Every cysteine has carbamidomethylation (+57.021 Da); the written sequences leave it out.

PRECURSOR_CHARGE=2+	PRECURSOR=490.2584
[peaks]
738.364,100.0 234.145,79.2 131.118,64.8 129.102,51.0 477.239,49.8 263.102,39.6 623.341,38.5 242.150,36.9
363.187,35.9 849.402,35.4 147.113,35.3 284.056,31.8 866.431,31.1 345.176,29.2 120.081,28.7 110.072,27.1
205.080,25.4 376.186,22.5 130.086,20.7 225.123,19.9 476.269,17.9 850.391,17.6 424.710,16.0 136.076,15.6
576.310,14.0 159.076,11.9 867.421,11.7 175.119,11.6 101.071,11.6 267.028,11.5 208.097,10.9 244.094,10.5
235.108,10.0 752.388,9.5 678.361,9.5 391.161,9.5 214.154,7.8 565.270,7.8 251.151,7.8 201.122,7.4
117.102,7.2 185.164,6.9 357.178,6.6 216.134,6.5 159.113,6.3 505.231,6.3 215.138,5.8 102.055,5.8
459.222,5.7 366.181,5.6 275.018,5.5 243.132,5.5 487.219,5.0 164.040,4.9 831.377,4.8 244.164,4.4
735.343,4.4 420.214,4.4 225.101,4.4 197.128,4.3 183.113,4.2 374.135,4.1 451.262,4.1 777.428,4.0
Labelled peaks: 738.364 (y6) | 234.145 (y2) | 129.102 (y1-H2O) | 263.102 (DF internal) | 623.341 (y5) | 242.150 (b2) | 363.187 (y3) | 849.402 (y7-NH3) | 147.113 (y1) | 866.431 (y7) | 345.176 (y3-H2O) | 120.081 (imm(F)) | 376.186 (DFL internal) | 130.086 (y1-NH3) | 225.123 (b2-NH3) | 476.269 (y4) | 424.710 (y7-H2O++) | 101.071 (imm(Q)) | 244.094 (QD internal) | 235.108 (DF-CO internal) | 391.161 (QDF internal) | 214.154 (a2) | 357.178 (b3) | 216.134 (y2-H2O) | 505.231 (DFLE internal) | 215.138 (LE-CO internal) | 102.055 (imm(E)) | 243.132 (LE internal) | 487.219 (b4-NH3)
Best hit: IQDFLESK, probability 99%
Formula: C44H70N10O15; Precursor mass error: +0.0 ppm; Intensity explained: 63%; Bond coverage: 7 of 7; Residues the ladder does not order: none

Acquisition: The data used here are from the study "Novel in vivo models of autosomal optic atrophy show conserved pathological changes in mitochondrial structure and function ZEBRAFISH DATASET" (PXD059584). The sample under study is from Danio rerio. Proteins were subjected to digestion with trypsin. Recorded on Q Exactive. Note that fragments of known charge are reported as if singly charged.